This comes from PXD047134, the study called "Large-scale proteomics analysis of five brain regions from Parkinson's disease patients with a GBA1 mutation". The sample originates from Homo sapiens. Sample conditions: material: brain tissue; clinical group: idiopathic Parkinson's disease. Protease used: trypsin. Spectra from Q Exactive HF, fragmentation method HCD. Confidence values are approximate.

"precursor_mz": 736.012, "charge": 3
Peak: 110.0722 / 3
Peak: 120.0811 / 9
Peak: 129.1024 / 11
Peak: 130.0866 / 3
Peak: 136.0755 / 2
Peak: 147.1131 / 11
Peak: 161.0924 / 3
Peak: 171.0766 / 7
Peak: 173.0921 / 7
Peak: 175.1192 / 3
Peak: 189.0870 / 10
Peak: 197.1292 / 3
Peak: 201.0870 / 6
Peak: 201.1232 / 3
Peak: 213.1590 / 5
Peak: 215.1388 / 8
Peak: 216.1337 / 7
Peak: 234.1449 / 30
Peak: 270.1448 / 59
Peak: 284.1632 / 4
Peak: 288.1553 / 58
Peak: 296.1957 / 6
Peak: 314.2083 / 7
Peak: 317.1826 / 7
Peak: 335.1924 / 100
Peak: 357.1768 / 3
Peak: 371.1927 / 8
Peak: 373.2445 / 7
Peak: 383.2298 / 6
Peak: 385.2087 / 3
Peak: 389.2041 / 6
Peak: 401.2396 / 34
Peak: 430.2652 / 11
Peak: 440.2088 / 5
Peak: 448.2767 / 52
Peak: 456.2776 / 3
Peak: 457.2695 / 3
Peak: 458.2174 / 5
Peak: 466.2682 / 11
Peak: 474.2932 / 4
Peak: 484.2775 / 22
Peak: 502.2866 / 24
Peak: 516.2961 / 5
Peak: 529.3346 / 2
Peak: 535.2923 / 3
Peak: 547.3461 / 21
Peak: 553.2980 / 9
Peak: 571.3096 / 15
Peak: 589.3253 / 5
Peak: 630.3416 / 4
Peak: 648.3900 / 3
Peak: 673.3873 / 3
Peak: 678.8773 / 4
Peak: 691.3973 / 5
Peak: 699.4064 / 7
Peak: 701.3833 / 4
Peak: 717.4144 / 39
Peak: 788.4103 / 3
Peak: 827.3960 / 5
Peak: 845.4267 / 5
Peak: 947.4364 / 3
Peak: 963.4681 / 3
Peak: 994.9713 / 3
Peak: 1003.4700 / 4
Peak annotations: 175.1192 (y1); 516.2961 (y4); 630.3416 (y5); 701.3833 (y6); 788.4103 (y7); 845.4267 (y8); 1003.4700 (y18^2); 201.0870 (b2); 994.9713 (y18-17^2); 173.0921 (a2); 120.0811 (imm F)
Leading candidate: AELDDLRGDDFNGSANPLMR - highly likely
Explained intensity: 7%
Bonds covered: 7 of 19
Order taken from the database: A1-E2, L3-N12, P17-M19